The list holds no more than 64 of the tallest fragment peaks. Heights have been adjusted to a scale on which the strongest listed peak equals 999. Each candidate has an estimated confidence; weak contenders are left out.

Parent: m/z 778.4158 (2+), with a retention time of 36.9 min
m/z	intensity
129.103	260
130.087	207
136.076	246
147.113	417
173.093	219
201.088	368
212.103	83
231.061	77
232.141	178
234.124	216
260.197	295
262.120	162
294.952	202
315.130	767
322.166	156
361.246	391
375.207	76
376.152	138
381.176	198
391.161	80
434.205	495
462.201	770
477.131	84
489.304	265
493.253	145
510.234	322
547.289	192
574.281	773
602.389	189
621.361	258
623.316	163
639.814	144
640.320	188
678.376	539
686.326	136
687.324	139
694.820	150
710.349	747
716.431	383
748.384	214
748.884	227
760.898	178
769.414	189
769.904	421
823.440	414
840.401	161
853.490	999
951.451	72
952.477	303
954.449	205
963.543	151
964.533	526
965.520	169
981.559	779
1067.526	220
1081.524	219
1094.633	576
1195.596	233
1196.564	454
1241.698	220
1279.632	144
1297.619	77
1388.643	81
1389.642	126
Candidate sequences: {"AENFIQHNLQTLK": "99%"}
Modifications: none
Formula: C69H110N20O21
Calculated mass: 1554.8154 Da
Error: +1.0 ppm
Source protein: Lysophosphatidic acid receptor 6 (LPAR6, P43657)
Measured neutral mass: 1554.817 Da
Residues the ladder does not order: A1-E2
Assigned peaks: 129.103 -> y1-H2O, 130.087 -> y1-NH3, 147.113 -> y1, 173.093 -> a2, 201.088 -> b2, 234.124 -> int. NF-CO, 260.197 -> y2, 262.120 -> int. NF, 315.130 -> b3, 361.246 -> y3, 375.207 -> int. NFI, 391.161 -> int. ENF, 434.205 -> a4, 462.201 -> b4, 489.304 -> y4, 493.253 -> int. IQHN, 602.389 -> y5, 621.361 -> y10(2+), 639.814 -> b11-H2O(2+), 640.320 -> b11-H2O(2+) 13C, 678.376 -> y11(2+), 716.431 -> y6, 769.414 -> prec-H2O(2+), 769.904 -> prec-NH3(2+), 840.401 -> b7, 853.490 -> y7, 954.449 -> b8, 963.543 -> y8-H2O, 964.533 -> y8-NH3, 981.559 -> y8, 1067.526 -> b9, 1094.633 -> y9, 1195.596 -> b10, 1241.698 -> y10

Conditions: The biological material was derived from Homo sapiens. The fragmentation method was HCD.